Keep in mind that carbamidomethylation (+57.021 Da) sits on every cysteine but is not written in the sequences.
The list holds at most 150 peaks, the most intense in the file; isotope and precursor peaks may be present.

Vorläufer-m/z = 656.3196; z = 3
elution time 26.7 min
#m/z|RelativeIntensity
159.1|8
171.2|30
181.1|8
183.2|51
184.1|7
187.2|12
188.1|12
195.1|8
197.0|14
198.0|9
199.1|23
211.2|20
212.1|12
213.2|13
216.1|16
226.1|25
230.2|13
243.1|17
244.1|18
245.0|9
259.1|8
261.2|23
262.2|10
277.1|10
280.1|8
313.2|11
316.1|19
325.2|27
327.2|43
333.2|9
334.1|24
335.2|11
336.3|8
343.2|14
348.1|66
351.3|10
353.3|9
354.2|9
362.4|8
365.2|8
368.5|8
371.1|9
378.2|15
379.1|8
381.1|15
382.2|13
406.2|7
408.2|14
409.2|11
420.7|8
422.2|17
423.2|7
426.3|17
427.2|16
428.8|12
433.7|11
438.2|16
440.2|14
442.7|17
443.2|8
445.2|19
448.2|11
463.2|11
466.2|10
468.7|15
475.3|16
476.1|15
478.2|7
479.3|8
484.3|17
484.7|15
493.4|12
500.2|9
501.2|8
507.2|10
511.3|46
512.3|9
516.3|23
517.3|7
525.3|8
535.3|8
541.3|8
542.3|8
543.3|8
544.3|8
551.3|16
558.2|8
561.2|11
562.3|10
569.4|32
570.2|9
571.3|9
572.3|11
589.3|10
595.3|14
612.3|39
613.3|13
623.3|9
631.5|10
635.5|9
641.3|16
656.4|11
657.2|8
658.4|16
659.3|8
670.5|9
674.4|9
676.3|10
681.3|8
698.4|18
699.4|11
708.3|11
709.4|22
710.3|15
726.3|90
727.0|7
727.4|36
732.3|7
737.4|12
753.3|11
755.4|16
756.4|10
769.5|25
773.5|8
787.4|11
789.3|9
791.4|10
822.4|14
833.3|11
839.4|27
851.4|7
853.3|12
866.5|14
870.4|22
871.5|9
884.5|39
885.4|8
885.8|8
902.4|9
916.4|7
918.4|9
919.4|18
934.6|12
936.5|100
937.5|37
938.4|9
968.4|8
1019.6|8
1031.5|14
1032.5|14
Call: PTKLEEGEM[Oxidation]PLNTYSNK - 0.99
Molecular formula: C84H135N21O31S | Theoretical neutral mass: 1965.9354 Da | Intensity explained: 38% | Specificity: one end was not made by the enzyme
Matched peaks: 261.2 (y2) | 348.1 (y3) | 511.3 (y4) | 612.3 (y5) | 726.3 (y6) | 839.4 (y7) | 936.5 (y8) | 542.3 (y9^2) | 635.5 (y11^2) | 199.1 (b2) | 327.2 (b3) | 440.2 (b4) | 569.4 (b5) | 698.4 (b6) | 755.4 (b7) | 884.5 (b8) | 442.7 (b8^2) | 1031.5 (b9) | 516.3 (b9^2) | 595.3 (y5-NH3) | 709.4 (y6-NH3) | 822.4 (y7-NH3) | 181.1 (b2-H2O) | 551.3 (b5-H2O) | 681.3 (b6-NH3) | 737.4 (b7-H2O) | 171.2 (a2) | 512.3 (y4+i) | 613.3 (y5+i) | 699.4 (b6+i) | 756.4 (b7+i) | 885.4 (b8+i) | 937.5 (y8+i)

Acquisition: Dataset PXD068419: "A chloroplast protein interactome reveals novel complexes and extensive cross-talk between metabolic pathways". The sample was sourced from Chlamydomonas reinhardtii. The sample: material: cells; genotype: expressing Venus-3xFLAG-tagged chloroplast protein; treatment: anti-FLAG affinity purification; medium: TP medium, air bubbling, 150 umol photons m-2 s-1 light; extract: FLAG pull-down eluate, in-gel tryptic digest. Enzyme used for proteolysis: trypsin. What were the spectra measured on? Orbitrap Fusion Lumos. Fragments were measured at unit resolution, so match them within 0.5 m/z.